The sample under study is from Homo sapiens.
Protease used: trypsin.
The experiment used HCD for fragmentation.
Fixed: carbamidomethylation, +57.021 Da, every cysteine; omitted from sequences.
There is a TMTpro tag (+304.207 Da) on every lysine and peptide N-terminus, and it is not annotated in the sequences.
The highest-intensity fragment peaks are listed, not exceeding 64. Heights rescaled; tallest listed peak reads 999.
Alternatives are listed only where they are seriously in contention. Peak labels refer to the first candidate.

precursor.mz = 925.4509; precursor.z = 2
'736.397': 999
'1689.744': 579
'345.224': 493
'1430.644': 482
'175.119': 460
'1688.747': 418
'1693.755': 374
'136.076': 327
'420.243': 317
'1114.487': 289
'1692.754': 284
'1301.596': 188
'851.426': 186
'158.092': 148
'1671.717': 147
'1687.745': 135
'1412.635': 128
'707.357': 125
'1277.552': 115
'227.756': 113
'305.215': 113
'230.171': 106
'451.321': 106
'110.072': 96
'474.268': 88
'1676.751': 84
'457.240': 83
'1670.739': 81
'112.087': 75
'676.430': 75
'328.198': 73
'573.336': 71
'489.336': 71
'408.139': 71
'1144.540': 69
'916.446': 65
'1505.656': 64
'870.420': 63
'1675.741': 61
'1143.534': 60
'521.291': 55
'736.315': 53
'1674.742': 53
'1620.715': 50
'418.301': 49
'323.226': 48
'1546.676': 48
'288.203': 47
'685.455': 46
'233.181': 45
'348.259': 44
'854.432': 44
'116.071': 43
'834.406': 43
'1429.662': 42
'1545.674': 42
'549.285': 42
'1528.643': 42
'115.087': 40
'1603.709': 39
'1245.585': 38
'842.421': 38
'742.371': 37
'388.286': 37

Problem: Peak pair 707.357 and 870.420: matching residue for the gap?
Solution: The separation is 163.063, consistent with tyrosine (Y) at residue mass 163.063.

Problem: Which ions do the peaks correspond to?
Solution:
175.119,y1
288.203,y2
345.224,y3
474.268,y4
573.336,y5
736.397,y6
851.426,y7
1143.534,y9
1301.596,y11
1430.644,y12
420.243,b1
549.285,b2
707.357,b4
870.420,b5
1114.487,b7
1277.552,b8
1505.656,b10
158.092,y1-NH3
328.198,y3-NH3
457.240,y4-NH3
834.406,y7-NH3
1412.635,y12-H2O
521.291,a2
842.421,a5
916.446,precursor-H2O(2+)
408.139,internal-YED
112.087,immonium R-NH3
136.076,immonium Y
305.215,whole tag
1144.540,y9 iso1

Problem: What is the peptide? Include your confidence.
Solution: DQ[+0.9840]GTYEDYVEGLR
How sure: probable

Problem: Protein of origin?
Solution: Myosin light polypeptide 6 (MYL6, P60660), residues 82 to 94.

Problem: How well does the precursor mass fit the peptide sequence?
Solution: Computed m/z 925.4424, giving +9.2 ppm error.